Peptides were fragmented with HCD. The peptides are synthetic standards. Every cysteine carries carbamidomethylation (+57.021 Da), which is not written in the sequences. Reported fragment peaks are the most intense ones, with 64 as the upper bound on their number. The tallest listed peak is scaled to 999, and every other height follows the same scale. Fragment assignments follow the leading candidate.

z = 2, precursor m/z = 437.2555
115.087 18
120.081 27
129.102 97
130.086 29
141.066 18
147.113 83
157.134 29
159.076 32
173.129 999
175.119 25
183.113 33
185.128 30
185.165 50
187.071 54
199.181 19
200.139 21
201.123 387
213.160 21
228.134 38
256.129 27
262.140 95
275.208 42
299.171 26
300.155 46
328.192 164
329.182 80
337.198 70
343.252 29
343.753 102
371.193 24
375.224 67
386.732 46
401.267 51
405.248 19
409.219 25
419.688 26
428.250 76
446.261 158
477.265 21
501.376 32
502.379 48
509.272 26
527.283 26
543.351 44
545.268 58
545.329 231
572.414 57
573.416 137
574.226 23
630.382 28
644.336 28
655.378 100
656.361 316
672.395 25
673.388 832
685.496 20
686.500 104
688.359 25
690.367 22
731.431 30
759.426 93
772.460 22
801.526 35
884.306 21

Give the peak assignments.
147.113 y1+ | 262.140 y2+ | 375.224 y3+ | 446.261 y4+ | 545.329 y5+ | 673.388 y6+ | 337.198 y6++ | 772.460 y7+ | 386.732 y7++ | 201.123 b2+ | 329.182 b3+ | 428.250 b4+ | 129.102 y1-H2O+ | 130.086 y1-NH3+ | 655.378 y6-H2O+ | 656.361 y6-NH3+ | 328.192 y6-H2O++ | 183.113 b2-H2O+ | 173.129 a2+ | 157.134 AL-CO internal | 185.128 AL internal | 200.139 VQ-CO internal | 228.134 VQ internal | 299.171 QVA internal | 300.155 ALD internal

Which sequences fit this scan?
{"TVQVALDK": "high"}

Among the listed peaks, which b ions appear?
b2, b3 and b4.

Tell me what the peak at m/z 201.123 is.
That peak, m/z 201.123, is b2+: the first 2 residues (TV), charge 1+.

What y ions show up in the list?
y1, y2, y3, y4, y5, y6 and y7.

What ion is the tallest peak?
The annotation at m/z 173.129 is a2+, which stands for the first 2 residues (TV), charge 1+, minus CO.